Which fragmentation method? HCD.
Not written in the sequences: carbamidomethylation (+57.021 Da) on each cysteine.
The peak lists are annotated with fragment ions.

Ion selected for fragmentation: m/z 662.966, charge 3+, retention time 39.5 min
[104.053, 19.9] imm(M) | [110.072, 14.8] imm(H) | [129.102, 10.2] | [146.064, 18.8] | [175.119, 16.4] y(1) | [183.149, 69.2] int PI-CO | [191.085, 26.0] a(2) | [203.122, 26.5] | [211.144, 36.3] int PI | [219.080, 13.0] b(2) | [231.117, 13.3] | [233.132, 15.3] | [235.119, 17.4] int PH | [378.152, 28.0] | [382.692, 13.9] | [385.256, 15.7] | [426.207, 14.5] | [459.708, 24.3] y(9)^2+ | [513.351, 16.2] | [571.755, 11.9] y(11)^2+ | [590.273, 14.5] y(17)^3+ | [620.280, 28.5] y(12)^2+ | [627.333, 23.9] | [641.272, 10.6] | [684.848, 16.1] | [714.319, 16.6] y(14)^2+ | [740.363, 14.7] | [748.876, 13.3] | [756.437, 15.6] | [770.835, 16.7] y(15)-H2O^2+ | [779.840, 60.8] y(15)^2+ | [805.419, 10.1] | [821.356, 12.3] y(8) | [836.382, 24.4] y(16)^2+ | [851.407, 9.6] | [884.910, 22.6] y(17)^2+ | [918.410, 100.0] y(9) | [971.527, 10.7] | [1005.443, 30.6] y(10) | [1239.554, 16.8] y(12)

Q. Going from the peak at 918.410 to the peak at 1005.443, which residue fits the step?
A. A difference of 87.033 is observed; it matches serine (S), residue mass 87.032.

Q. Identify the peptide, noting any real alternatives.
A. MSPIMTSPHSPGASGNMER [very high]
Looks chimeric with: MVM[Oxidation]IQDGPQNTGADKPLR [z=3] - 231.117 = b(2), 378.152 = b(3), 385.256 = y(3), 513.351 = y(4), 756.437 = y(7), 971.527 = y(9)